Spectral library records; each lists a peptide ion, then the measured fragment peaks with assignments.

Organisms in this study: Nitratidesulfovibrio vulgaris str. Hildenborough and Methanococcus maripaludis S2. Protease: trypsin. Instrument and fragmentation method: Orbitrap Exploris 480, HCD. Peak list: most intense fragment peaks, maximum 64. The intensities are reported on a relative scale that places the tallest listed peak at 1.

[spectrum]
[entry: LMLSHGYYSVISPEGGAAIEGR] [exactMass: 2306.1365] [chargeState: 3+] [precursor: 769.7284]
m/z (Th)|I(rel)|annotation
120.08|0.091|
129.10|0.115|
130.09|0.062|
136.08|0.093|Y immonium
157.10|0.073|
173.13|0.068|
175.11|0.059|
175.12|0.066|y1
185.09|0.078|
186.09|0.147|int GGA
199.11|0.082|
201.12|0.071|
203.10|0.128|
204.14|0.251|
227.10|0.102|
232.14|0.066|y2
242.11|0.140|
260.13|0.122|
299.17|0.128|
303.20|0.151|
361.19|0.086|y3
379.20|0.283|
407.19|0.267|
474.27|0.069|y4
478.75|0.395|y10++
492.28|0.059|
502.27|0.080|
520.28|0.079|
522.26|0.102|y11++
545.31|0.087|y5
567.30|0.068|
590.35|0.101|
673.37|0.089|y7
721.39|0.080|
730.39|0.392|y8
761.39|0.080|
802.39|0.082|b7
835.44|0.201|
843.94|0.151|
859.43|0.193|y9
900.49|0.174|
911.40|0.140|
948.05|0.103|
956.48|0.547|y10
957.03|0.231|
963.50|0.127|
965.46|0.081|b8
1003.49|0.083|
1006.56|0.135|
1020.52|1.000|
1034.48|0.142|b9-H2O
1043.52|0.281|y11
1052.49|0.104|b9
1053.49|0.111|b9 M+1
1063.11|0.072|
1133.59|0.474|
1134.57|0.265|
1135.55|0.067|
1151.56|0.139|b10
1152.56|0.159|b10 M+1
1264.64|0.070|b11
1265.65|0.088|b11 M+1
1337.69|0.144|
1352.69|0.063|
Confidence: high, 99%

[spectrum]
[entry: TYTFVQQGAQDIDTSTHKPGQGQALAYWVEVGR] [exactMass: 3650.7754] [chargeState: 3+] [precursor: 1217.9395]
m/z (Th)|I(rel)|annotation
221.13|0.074|int TF-CO
232.14|0.089|y2
237.12|0.287|a2
249.12|0.143|int TF
265.12|0.254|b2
331.21|0.102|y3
348.15|0.257|b3-H2O
366.17|0.284|b3
460.25|0.094|y4
467.23|0.081|
485.24|0.084|a4
495.23|0.408|b4-H2O
513.24|0.206|b4
584.31|0.108|a5
594.30|0.224|b5-H2O
612.31|0.200|b5
722.35|0.091|b6-H2O
740.37|0.092|b6
745.40|0.089|y6
815.92|0.124|y15++
816.43|0.166|y15++ M+1
868.42|0.099|b7
879.97|0.125|y16++
880.47|0.152|y16++ M+1
908.46|0.108|y7
979.50|0.112|y8
1008.50|0.113|
1014.51|0.113|
1042.54|0.071|y19++
1047.53|0.131|
1093.08|0.156|y20++
1093.57|0.323|y20++ M+1
1094.06|0.165|
1096.55|0.151|
1124.56|0.121|
1130.24|0.287|
1150.59|0.115|y21++
1151.08|0.216|y21++ M+1
1154.55|0.106|
1207.16|0.081|
1207.62|0.254|
1212.27|0.189|prec-NH3+++
1264.63|0.087|y23++
1265.14|0.245|y23++ M+1
1328.67|0.087|y24++
1329.17|0.221|y24++ M+1
1364.19|0.072|y25++
1364.69|0.213|y25++ M+1
1392.71|0.324|y26++
1393.20|1.000|y26++ M+1
1394.68|0.097|
1448.22|0.178|y27-NH3++
1448.72|0.391|y27-NH3++ M+1
1456.73|0.114|y27++
1457.23|0.385|y27++ M+1
1503.74|0.077|
1512.25|0.206|y28-NH3++
1512.75|0.491|y28-NH3++ M+1
1520.75|0.125|y28++
1521.26|0.498|
1570.79|0.244|
1630.84|0.242|y15
1631.84|0.277|y15 M+1
1644.32|0.085|
Confidence: high, 99%